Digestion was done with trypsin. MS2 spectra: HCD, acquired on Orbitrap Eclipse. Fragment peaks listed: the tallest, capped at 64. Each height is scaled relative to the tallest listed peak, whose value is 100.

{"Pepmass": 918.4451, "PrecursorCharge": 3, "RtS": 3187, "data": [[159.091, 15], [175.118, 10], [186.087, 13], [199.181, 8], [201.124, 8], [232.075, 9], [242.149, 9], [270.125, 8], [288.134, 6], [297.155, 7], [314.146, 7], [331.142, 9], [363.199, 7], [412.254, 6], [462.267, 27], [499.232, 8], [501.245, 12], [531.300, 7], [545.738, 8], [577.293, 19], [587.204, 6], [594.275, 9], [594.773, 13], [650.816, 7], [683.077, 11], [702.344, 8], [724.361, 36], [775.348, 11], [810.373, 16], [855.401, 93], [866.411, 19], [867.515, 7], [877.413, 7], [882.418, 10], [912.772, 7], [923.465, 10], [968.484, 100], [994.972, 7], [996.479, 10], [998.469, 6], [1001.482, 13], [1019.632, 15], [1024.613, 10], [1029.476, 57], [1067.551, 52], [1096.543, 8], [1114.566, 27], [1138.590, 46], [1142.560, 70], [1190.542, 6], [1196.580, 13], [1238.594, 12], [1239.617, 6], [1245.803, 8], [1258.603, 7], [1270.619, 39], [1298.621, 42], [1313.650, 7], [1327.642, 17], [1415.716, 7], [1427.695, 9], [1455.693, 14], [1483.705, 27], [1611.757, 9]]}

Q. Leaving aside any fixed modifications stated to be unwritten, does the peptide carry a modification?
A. Yes, list carbamidomethylation on C14.

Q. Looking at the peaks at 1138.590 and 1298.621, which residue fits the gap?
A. Difference 160.031, in line with cysteine (C) with carbamidomethylation (residue mass 160.031).

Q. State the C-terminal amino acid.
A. R, that is, arginine.

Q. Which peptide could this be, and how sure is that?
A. FGGLRDGYYIQGQC(cam)AVIMFDVTSR (99%)

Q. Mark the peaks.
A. 968.484 y8 | 855.401 y7 | 1142.560 b10 | 1029.476 b9 | 1067.551 y9 | 1138.590 y10 | 1298.621 y11 | 1270.619 b11 | 724.361 y6 | 1114.566 a10 | 462.267 y4 | 1483.705 y13 | 577.293 y5 | 866.411 b8 | 1327.642 b12 | 1455.693 b13 | 186.087 internal-QG | 1001.482 a9 | 175.118 y1 | 242.149 internal-IQ | 232.075 internal-C(cam)A | 1427.695 a13 | 331.142 internal-C(cam)AV | 1611.757 y14 | 201.124 internal-VT | 531.300 b5 | 912.772 parent-NH3(3+) | 363.199 y3 | 314.146 internal-QGQ